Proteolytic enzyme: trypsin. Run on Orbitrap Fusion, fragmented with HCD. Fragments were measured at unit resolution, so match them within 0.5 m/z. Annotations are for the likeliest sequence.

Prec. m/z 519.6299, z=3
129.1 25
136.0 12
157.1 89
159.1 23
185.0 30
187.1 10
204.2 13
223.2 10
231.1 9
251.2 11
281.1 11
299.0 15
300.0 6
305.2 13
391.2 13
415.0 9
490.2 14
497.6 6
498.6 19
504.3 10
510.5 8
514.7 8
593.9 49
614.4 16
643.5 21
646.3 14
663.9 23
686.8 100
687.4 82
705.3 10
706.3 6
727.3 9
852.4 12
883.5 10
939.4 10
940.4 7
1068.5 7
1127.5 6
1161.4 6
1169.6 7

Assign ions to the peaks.
m/z 204.2: y2
m/z 305.2: y3
m/z 490.2: y5
m/z 646.3: y7
m/z 593.9: y12²⁺
m/z 643.5: y13²⁺
m/z 686.8: y14²⁺
m/z 185.0: b2
m/z 129.1: y1-H2O
m/z 187.1: y2-NH3
m/z 1169.6: y12-NH3
m/z 157.1: a2

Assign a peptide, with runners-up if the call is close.
AISVGDRIVGVGQTGK (prob. 99%)